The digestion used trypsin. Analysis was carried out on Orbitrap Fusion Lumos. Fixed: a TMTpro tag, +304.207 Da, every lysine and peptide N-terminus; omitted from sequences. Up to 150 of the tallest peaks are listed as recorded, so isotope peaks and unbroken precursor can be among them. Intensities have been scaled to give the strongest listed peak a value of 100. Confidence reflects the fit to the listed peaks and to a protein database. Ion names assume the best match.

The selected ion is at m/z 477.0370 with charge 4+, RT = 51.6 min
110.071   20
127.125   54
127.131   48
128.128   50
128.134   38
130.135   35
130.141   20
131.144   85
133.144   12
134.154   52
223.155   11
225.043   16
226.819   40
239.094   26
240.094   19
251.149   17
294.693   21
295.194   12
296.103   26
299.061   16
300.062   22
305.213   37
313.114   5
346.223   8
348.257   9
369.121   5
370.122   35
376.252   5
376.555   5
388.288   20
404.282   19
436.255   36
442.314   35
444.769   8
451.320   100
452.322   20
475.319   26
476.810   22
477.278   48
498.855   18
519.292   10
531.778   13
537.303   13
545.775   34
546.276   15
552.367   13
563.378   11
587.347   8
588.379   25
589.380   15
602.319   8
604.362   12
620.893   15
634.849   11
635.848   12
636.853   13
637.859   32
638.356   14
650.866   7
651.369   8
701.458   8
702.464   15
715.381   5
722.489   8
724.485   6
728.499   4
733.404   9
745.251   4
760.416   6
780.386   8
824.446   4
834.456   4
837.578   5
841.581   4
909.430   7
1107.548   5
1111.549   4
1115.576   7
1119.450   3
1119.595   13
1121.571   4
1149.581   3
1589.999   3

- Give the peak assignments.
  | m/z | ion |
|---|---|
| 127.125 | reporter ion |
| 127.131 | reporter ion |
| 128.128 | reporter ion |
| 128.134 | reporter ion |
| 130.135 | reporter ion |
| 130.141 | reporter ion |
| 131.144 | reporter ion |
| 133.144 | reporter ion |
| 134.154 | reporter ion |
| 305.213 | whole tag |
| 436.255 | b1 |
| 442.314 | y2++ |
| 451.320 | y1 |
| 452.322 | y1 M+1 |
| 498.855 | y3++ |
| 519.292 | b2-H2O |
| 537.303 | b2 |
| 563.378 | y4++ |
| 620.893 | y5++ |
| 780.386 | b4 |
| 909.430 | b5 |

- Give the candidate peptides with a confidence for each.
  MTQDELKK (confident)

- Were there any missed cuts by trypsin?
  The missed-cleavage count is 1, with no cut after K7.